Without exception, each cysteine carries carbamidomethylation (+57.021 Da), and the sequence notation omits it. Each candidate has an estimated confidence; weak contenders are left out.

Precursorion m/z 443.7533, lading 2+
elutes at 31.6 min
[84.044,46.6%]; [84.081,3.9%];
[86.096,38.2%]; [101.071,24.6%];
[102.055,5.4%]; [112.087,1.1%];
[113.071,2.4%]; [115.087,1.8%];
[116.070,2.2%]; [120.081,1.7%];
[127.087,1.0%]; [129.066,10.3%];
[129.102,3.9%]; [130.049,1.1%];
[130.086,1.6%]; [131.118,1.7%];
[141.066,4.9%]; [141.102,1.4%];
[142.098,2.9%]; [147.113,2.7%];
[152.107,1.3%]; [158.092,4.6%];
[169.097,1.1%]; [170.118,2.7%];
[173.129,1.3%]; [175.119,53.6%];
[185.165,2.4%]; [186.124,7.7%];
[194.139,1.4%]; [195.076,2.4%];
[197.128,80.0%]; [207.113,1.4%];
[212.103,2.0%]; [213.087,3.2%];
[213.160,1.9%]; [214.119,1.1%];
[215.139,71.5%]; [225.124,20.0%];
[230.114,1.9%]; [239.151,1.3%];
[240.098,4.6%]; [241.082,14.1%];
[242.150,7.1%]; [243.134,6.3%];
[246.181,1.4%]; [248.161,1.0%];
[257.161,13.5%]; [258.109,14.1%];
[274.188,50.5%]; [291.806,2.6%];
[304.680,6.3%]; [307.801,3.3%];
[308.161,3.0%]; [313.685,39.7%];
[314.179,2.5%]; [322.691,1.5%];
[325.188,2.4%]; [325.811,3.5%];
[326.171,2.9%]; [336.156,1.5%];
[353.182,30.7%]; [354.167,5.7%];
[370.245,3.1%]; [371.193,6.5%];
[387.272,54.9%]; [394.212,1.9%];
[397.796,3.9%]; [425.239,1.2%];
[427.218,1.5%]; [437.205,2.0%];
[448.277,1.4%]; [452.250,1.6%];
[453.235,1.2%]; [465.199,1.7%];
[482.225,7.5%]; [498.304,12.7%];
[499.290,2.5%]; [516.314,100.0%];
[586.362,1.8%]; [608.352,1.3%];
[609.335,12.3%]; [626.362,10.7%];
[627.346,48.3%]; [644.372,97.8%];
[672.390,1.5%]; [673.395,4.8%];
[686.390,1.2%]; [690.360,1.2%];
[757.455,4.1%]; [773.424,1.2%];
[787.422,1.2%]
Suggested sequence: ELQEIVR
Estimated confidence: 50%
Also possible: ELQELVR (50%)
Mass alone cannot separate the I and L versions.
Neutral mass: 885.492 Da
What each peak is (top candidate): 84.044 is E-H2O immonium, 86.096 is L/I immonium, 101.071 is Q immonium, 102.055 is a1, 112.087 is R-NH3 immonium, 158.092 is y1-NH3, 175.119 is y1, 185.165 is internal-IV-CO, 213.160 is internal-IV, 215.139 is a2, 225.124 is b2-H2O, 230.114 is internal-QE-CO, 240.098 is internal-QE-H2O, 242.150 is internal-LQ, 243.134 is b2, 257.161 is y2-NH3, 258.109 is internal-QE, 274.188 is y2, 313.685 is y5-H2O++, 314.179 is y5-NH3++, 322.691 is y5++, 353.182 is b3-H2O, 354.167 is b3-NH3, 370.245 is y3-NH3, 371.193 is b3, 387.272 is y3, 482.225 is b4-H2O, 498.304 is y4-H2O, 499.290 is y4-NH3, 516.314 is y4, 626.362 is y5-H2O, 627.346 is y5-NH3, 644.372 is y5, 757.455 is y6

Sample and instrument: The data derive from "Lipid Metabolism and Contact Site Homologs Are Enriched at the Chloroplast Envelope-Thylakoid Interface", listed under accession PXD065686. Derived from Lathyrus oleraceus. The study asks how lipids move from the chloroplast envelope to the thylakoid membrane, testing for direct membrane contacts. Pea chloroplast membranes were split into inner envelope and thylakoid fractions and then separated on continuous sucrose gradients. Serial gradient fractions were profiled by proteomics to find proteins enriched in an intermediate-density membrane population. The sample: material: chloroplast membrane fraction; extract: sucrose gradient membrane fraction, in-gel tryptic digest. Proteins were cut into peptides with trypsin. The instrument used was Orbitrap Eclipse.